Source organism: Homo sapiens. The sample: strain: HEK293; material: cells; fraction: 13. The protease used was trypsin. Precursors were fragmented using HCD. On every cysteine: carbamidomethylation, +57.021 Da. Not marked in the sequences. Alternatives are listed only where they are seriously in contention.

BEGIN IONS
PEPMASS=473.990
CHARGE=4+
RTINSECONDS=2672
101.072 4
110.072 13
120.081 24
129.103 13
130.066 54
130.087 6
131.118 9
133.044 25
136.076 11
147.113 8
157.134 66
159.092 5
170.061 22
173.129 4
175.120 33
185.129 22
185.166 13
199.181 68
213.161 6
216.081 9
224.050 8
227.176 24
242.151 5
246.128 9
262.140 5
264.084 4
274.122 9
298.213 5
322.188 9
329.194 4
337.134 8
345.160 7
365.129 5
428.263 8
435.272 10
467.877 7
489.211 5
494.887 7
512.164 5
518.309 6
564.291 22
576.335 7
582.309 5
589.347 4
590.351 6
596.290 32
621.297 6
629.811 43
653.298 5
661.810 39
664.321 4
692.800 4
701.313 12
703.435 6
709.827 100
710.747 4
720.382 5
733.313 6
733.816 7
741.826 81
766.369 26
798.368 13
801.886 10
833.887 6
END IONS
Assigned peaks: [(110.072, "imm(H)"), (133.044, "imm(C(cam))"), (136.076, "imm(Y)"), (175.120, "y1"), (199.181, "a2"), (227.176, "b2"), (298.213, "b3"), (345.160, "int(ALC)"), (494.887, "y11^3"), (564.291, "y9-CH4SO^2"), (596.290, "y9^2"), (629.811, "y10-CH4SO^2"), (653.298, "y10-NH3^2"), (661.810, "y10^2"), (709.827, "y11-CH4SO^2"), (733.313, "y11-NH3^2"), (733.816, "y11-NH3^2 iso1"), (741.826, "y11^2"), (766.369, "y12-CH4SO^2"), (798.368, "y12^2"), (801.886, "y13-CH4SO^2"), (833.887, "y13^2")]
Best candidate: ILALCMGNHELYM(+15.99)RR
Estimated confidence: strong
PTMs: oxidation on M13 | Formula: C80H133N25O22S3 | Calculated monoisotopic mass: 1891.9219 Da | Share of listed intensity explained: 57%